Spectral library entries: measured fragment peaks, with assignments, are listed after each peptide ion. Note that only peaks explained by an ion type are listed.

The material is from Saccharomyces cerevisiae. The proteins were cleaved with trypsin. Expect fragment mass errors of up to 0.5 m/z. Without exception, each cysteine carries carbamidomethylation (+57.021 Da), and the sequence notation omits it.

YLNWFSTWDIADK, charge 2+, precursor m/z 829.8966
249.20 416 a2
277.20 337 b2
333.22 287 y3
391.24 981 b3
392.22 127 b3 isotope
446.30 170 y4
549.32 625 a4
561.32 160 y5
577.32 438 b4
578.32 180 b4 isotope
691.87 288 y11++
724.38 215 b5
747.41 191 y6
748.41 310 y12++
811.40 136 b6
848.45 450 y7
935.48 999 y8
936.48 719 y8 isotope
1082.55 261 y9
Confidence: 99%